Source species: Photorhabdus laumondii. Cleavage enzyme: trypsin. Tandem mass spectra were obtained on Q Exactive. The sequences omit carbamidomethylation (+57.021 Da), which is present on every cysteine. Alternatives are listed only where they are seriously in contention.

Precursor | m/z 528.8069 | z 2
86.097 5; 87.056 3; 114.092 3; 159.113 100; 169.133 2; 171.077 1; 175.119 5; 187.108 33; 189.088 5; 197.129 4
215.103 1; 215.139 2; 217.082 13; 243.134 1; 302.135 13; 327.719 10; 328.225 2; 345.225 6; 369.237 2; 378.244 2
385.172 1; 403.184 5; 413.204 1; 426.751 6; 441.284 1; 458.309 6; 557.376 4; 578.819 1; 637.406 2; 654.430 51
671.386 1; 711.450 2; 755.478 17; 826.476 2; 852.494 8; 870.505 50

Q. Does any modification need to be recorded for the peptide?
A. Modifications to report: none.

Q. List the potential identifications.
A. SVDTPVIGLR
Confidence: 99%

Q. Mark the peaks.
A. a2 at 159.113; y6 at 654.430; y8 at 870.505; b2 at 187.108; y7 at 755.478; b3 at 302.135; internal DT at 217.082; y6++ at 327.719; y8-H2O at 852.494; y4 at 458.309; y3 at 345.225; y8-H2O++ at 426.751; y1 at 175.119; internal DT-CO at 189.088; immonium L/I at 86.097; b4 at 403.184; y5 at 557.376; internal PV at 197.129; internal PV-CO at 169.133; y7-H2O++ at 369.237; y6-NH3 at 637.406; y7++ at 378.244; y6++ isotope at 328.225; internal VD at 215.103; b4-H2O at 385.172; internal VDTP at 413.204; y4-NH3 at 441.284

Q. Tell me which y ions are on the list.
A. y1, y3, y4, y5, y6, y7 and y8.

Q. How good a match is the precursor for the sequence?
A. Referenced to the computed m/z of 528.8060, the error is +1.6 ppm.

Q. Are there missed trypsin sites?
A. There are none.

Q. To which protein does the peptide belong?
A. Cytochrome ubiquinol oxidase subunit I (cydA, A0A6L9JN23), residues 299 to 308.